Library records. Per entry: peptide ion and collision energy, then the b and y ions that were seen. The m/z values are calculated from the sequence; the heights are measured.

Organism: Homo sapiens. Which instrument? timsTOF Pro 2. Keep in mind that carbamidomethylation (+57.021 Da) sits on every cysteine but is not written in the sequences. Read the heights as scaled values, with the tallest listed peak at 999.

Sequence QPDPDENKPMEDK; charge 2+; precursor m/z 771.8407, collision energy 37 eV
262.140:473 y2,
341.146:341 b3,
619.276:191 y5,
747.371:468 y6,
796.311:133 b7,
861.413:64 y7,
1152.499:225 b10,
1202.536:999 y10,
1414.615:237 y12

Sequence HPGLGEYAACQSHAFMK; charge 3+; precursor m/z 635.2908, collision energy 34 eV
235.119:405 b2,
278.153:506 y2,
360.679:664 y6++,
377.680:740 b7++,
405.224:677 b4,
425.222:480 y3,
462.246:531 b5,
496.259:411 y4,
504.723:771 y8++,
528.732:999 b10++,
540.242:550 y9++,
591.289:607 b6,
592.761:348 b11++,
633.318:341 y5,
636.277:392 b12++,
657.292:778 y11++,
704.807:619 b13++,
720.350:576 y6,
750.324:651 y13++,
754.352:196 b7,
813.860:474 b15++,
825.389:183 b8,
835.377:544 y15++,
848.408:329 y7,
883.903:474 y16++,
896.426:158 b9,
1008.439:411 y8,
1056.457:538 b10,
1079.476:443 y9,
1150.513:266 y10,
1442.619:158 y12

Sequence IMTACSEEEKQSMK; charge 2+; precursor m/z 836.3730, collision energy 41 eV
750.381:215 y6,
793.322:999 b7,
1095.499:940 y9,
1179.502:783 b10,
1326.566:940 y11

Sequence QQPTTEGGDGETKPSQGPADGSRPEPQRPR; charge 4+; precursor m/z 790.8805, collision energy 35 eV
257.124:811 b2,
731.879:999 y13++,
742.337:473 b7,
799.358:736 b8,
916.462:481 y17++,
991.440:225 b20++,
1031.033:774 y19++,
1329.592:180 b13

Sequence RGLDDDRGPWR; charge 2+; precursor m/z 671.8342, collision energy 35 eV
442.241:711 b4,
458.251:319 y3,
515.273:443 y4,
557.268:639 b5,
671.374:566 y5,
672.295:906 b6,
786.401:422 y6,
885.417:999 b8,
901.427:113 y7,
1168.549:525 b10